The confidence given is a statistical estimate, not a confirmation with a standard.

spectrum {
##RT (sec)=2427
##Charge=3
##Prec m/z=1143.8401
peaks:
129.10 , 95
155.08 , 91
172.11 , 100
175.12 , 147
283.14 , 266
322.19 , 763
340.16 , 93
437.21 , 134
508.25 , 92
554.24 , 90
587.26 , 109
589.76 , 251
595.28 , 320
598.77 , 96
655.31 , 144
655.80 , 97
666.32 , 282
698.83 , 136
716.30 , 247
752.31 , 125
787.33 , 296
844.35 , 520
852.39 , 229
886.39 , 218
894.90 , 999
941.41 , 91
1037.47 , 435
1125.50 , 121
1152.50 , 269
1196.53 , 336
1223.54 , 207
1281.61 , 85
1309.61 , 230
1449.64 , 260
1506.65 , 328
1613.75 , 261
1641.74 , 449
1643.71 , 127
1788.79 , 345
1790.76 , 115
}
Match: DRWEEAGPPSALSSSAPGQGPEADGQWASADFR (0.99)
Modified residues: none
Elemental formula: C147H213N43O53
Mass error: -9.0 ppm
Bond coverage: 22 of 32
From protein: Death-inducer obliterator 1 (DIDO1, Q9BTC0)
Protein's organism: Homo sapiens
Neutral mass: 3428.498 Da
Order taken from the database: D1-E4, P9-S10, S14-A16, P17-Q19, P21-E22, G25-Q26
Annotated peaks: 155.08 = internal GP, 175.12 = y1, 283.14 = internal PGQ, 322.19 = y2, 340.16 = internal PGQG, 437.21 = y3, 508.25 = y4, 554.24 = b10-H2O^2, 587.26 = b4, 589.76 = b11-H2O^2, 595.28 = y5, 598.77 = b11^2, 655.31 = b12^2, 666.32 = y6, 698.83 = b13^2, 716.30 = b5, 787.33 = b6, 844.35 = b7, 852.39 = y7, 886.39 = y17-NH3^2, 894.90 = y17^2, 941.41 = b8, 1037.47 = y9, 1125.50 = b10, 1152.50 = y10, 1196.53 = b11, 1223.54 = y11, 1281.61 = a12, 1309.61 = b12, 1449.64 = y13, 1506.65 = y14, 1613.75 = a16, 1641.74 = b16, 1788.79 = y17

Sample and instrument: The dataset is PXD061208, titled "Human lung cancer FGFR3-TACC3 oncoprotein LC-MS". The sample was prepared from Homo sapiens. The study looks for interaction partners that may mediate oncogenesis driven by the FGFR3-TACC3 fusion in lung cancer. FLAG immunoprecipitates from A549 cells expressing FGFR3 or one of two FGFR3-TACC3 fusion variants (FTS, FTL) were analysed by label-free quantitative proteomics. Sample details: strain: A549; material: cell lysate immunoprecipitate; extract: anti-FLAG immunoprecipitation. Proteins were digested with trypsin. Recorded with HCD fragmentation (instrument: Orbitrap Exploris 480).